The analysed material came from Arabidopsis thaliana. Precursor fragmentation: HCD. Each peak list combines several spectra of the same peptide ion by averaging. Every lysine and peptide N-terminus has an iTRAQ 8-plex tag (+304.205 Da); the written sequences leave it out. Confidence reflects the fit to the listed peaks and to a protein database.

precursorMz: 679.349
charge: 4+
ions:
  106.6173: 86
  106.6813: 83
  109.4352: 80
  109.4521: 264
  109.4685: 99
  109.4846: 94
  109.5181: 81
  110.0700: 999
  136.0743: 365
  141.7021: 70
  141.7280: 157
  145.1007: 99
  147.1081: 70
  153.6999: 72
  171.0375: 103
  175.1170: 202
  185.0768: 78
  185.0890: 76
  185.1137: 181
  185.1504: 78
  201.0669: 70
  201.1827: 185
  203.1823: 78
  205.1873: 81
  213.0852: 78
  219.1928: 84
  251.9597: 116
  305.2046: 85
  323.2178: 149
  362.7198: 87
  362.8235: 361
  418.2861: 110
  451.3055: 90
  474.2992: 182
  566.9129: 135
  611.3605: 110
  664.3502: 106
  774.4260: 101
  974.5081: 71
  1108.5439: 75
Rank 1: LMDIDSEHLGIPDAEYHSIVR 90%
PTMs: only the fixed ones
Formula: C112[13C]7H188N31[15N]O38S
Order taken from the database: M2-D3, I4-E7, H8-D13, A14-E15, S18-V20
Annotation:
110.0700 immonium H
136.0743 immonium Y
175.1170 y1
185.0890 int(PD-CO)
213.0852 int(PD)
418.2861 b1
474.2992 y4
611.3605 y5
664.3502 b3
774.4260 y6
974.5081 y8
1108.5439 b7